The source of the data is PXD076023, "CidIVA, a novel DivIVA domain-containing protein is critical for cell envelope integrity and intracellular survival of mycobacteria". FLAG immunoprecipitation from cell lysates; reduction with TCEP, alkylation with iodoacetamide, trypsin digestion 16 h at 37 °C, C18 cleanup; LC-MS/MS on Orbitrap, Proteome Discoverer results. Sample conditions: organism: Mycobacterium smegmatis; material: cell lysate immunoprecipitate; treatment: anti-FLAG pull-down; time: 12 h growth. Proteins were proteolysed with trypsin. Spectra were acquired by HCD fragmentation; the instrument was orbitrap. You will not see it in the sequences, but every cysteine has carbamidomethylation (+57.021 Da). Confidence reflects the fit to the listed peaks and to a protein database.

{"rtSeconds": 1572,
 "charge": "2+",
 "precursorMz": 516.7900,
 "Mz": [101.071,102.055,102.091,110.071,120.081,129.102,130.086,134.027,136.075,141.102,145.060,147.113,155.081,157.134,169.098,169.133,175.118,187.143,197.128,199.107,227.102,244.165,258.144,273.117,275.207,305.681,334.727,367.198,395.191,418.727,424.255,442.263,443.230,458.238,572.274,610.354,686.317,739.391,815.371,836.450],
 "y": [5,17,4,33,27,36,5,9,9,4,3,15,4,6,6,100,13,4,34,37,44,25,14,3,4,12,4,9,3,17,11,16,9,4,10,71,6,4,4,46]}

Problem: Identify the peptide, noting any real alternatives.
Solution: PVPEPAPTPK
Chance of being right: 99%

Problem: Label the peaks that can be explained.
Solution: 102.06 = E immonium; 129.10 = y1-H2O; 130.09 = y1-NH3; 141.10 = internal PA-CO; 147.11 = y1; 169.10 = internal PA; 169.13 = a2; 197.13 = b2; 199.11 = internal PT; 227.10 = internal PE; 244.17 = y2; 305.68 = y6++; 367.20 = internal PAPT; 395.19 = internal PEPA; 418.73 = y8++; 424.26 = y4-H2O; 442.26 = y4; 610.35 = y6; 739.39 = y7; 836.45 = y8

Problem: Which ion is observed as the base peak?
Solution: m/z 169.133, ion a2, the first 2 residues (PV), charge 1+, minus CO.